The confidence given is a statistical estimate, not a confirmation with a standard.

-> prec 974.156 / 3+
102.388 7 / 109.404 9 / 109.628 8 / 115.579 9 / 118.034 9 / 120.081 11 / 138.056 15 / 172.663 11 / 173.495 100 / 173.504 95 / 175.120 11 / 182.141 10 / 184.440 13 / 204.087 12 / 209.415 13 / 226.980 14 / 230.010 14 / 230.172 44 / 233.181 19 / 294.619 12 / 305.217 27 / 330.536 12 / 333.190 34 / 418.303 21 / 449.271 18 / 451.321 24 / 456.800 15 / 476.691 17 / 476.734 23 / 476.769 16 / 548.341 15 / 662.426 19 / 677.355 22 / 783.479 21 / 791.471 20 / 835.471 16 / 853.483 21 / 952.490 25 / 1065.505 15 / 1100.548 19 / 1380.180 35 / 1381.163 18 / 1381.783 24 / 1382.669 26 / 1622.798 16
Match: (+304.21)-LLMENTYEGPDSQK(+304.21)EEDASR (probable)
Modifications: a TMTpro tag on the N-terminus and a TMTpro tag on K14
Molecular formula: C111[13C]14H200N28[15N]4O45S
Share of listed intensity explained: 19%
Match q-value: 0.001
Species: Mus musculus
Neutral mass: 2919.446 Da
Residues the ladder does not order: L2-M3, N5-E8, G9-D11, S12-D17, A18-S19
Interpreted peaks: 175.120 -> y1; 333.190 -> y3; 677.355 -> y9++; 1622.798 -> y12; 1065.505 -> y16++; 418.303 -> b1; 662.426 -> b3; 791.471 -> b4; 305.217 -> cleaved tag

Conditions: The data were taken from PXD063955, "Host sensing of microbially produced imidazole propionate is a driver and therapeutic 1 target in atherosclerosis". This sample is of Mus musculus origin. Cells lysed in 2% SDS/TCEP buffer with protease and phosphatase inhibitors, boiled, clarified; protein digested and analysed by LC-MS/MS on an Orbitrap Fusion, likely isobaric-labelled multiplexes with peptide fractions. Digested with trypsin. MS/MS on Orbitrap Fusion, fragmentation by HCD.